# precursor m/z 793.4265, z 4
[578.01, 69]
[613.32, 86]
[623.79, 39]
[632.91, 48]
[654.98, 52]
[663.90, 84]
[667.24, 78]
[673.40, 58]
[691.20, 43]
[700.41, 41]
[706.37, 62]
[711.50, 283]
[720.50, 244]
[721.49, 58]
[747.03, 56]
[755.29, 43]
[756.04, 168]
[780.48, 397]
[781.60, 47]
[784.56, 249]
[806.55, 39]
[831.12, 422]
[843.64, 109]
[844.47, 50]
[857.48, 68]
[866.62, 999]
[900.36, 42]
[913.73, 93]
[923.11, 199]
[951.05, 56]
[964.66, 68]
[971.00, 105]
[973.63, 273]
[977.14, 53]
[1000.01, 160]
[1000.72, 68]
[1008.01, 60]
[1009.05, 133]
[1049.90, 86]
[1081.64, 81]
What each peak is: 755.29 [y6]; 780.48 [y14^2+]; 831.12 [y15^2+ +T]; 866.62 [y16^2+ +A]; 923.11 [y17^2+ +I]; 973.63 [y18^2+ +T]; 1009.05 [y19^2+ +A]; 613.32 [b13^2+]; 663.90 [b14^2+ +T]; 720.50 [b15^2+ +I]; 756.04 [b16^2+ +A]; 806.55 [b17^2+ +T]; 913.73 [b19^2+ +DV]; 711.50 [b15-H2O^2+]; 1000.01 [y19-H2O^2+ or b30^3+]
Best match: ELTAGDKVGIAVATIATDVVSAGEFNNPVRR (0.90)
Calculated mass: 3169.6731 Da; Mass error: +1.2 ppm; Bond coverage: 8 of 30; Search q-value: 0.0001; Observed mass: 3169.677 Da; Stretches of unproven order: E1-V12, D18-V19, V20-F25, N26-R31

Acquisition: Species in the dataset: Bathymodiolus thermophilus and Bathymodiolus azoricus. The proteins underwent trypsin digestion. Fragment masses are of low resolution, good to about 0.5 m/z.